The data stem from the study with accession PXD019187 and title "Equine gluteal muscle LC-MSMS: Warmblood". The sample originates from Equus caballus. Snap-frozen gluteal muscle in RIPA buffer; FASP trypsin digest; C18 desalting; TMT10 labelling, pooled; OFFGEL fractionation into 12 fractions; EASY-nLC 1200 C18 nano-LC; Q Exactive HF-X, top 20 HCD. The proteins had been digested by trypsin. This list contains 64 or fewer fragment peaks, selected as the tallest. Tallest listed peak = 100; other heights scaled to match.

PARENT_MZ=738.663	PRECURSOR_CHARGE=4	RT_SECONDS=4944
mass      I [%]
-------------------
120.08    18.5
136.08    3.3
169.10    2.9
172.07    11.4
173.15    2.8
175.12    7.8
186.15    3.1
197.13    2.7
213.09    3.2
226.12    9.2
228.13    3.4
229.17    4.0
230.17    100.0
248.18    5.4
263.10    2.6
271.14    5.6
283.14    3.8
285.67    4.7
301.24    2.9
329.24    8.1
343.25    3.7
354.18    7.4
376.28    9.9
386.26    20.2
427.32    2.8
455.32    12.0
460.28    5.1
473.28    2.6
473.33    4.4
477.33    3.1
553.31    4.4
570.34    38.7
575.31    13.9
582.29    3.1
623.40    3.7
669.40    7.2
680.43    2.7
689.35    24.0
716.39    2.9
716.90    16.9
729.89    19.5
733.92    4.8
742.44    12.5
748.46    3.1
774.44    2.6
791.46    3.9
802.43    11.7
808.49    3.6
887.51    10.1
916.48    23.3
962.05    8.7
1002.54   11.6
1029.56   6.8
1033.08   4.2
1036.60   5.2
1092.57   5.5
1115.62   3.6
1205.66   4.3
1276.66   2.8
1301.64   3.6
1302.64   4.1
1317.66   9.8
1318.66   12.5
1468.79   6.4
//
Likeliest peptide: (tmt)-VMDNLNLPK(tmt)PQQIDFAVPANLR
Certainty: 99%
Competing matches: none found
Formula: C127[13C]8H221N33[15N]2O36S; Calculated mass: 2950.6468 Da; Backbone bonds with an ion: 15 of 21; Species: Equus caballus; Order not fixed by the main ion series: P8-K9, P10-Q12, F15-A16, A19-L21
Labelled peaks: 175.12 (y1); 473.28 (y4); 570.34 (y5); 285.67 (y5^2); 669.40 (y6); 887.51 (y8); 1002.54 (y9); 1115.62 (y10); 1468.79 (y13); 962.05 (y15^2); 329.24 (b1); 460.28 (b2); 575.31 (b3); 689.35 (b4); 802.43 (b5); 916.48 (b6); 1029.56 (b7); 742.44 (b9^2); 1033.08 (b14^2); 553.31 (y5-NH3); 733.92 (b9-NH3^2); 301.24 (a1); 774.44 (a5); 169.10 (int PA); 197.13 (int VP); 226.12 (int PQ); 228.13 (int NL); 263.10 (int DF); 283.14 (int PAN); 354.18 (int PQQ); 427.32 (int PK(tmt)-CO); 455.32 (int PK(tmt)); 582.29 (int PQQID); 680.43 (int PK(tmt)PQ); 808.49 (int PK(tmt)PQQ); 120.08 (imm(F)); 230.17 (tag ion)